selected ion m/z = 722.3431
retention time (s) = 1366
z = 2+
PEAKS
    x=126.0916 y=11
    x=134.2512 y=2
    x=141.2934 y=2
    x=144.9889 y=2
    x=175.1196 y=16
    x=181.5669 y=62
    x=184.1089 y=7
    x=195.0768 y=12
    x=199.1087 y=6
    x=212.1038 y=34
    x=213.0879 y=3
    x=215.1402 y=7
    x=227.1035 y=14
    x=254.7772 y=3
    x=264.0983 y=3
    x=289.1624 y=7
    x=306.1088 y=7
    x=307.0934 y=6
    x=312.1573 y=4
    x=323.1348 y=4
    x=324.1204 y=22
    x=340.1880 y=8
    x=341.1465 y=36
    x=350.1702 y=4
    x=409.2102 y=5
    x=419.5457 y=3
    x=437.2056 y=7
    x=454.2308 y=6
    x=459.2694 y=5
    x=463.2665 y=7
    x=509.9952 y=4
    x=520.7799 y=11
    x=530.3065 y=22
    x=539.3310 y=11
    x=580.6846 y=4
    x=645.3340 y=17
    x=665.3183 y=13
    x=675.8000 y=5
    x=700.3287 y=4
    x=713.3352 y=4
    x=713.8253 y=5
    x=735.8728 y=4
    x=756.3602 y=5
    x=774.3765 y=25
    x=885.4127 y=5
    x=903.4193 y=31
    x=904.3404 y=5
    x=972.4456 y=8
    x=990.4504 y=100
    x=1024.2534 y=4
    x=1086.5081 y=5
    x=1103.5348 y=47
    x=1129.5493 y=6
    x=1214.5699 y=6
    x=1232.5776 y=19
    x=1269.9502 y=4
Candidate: NPELSEEDAK[Acetyl]NR
Reliability: 0.99
Modifications: acetylation on K10; Precursor error: +5.5 ppm; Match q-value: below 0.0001; Protein match: Dephospho-CoA kinase CAB5 (CAB5, Q03941); Residues: 151-162; Protein's organism: Saccharomyces cerevisiae; Stretches of unproven order: none
Annotated peaks:
m/z 126.09: immonium K(ac)-NH3
m/z 175.12: y1
m/z 184.11: a2
m/z 195.08: b2-NH3
m/z 199.11: int. PE-CO
m/z 212.10: b2
m/z 227.10: int. PE
m/z 289.16: y2
m/z 323.13: b3-H2O
m/z 324.12: b3-NH3
m/z 340.19: int. PEL
m/z 341.15: b3
m/z 437.21: b4-NH3
m/z 454.23: b4
m/z 459.27: y3
m/z 530.31: y4
m/z 645.33: y5
m/z 665.32: y11++
m/z 713.34: prec-H2O++
m/z 713.83: prec-NH3++
m/z 756.36: y6-H2O
m/z 774.38: y6
m/z 885.41: y7-H2O
m/z 903.42: y7
m/z 972.45: y8-H2O
m/z 990.45: y8
m/z 1086.51: y9-NH3
m/z 1103.53: y9
m/z 1214.57: y10-H2O
m/z 1232.58: y10

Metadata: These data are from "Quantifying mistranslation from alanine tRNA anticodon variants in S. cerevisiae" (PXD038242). The sample was prepared from Saccharomyces cerevisiae. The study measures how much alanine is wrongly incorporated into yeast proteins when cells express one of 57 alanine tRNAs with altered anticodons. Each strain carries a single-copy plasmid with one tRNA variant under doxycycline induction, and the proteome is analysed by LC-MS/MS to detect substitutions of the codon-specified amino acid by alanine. Sample details: material: cells; medium: medium lacking leucine and uracil. Digestion: trypsin. Fragmentation by HCD; spectra measured on Orbitrap Eclipse.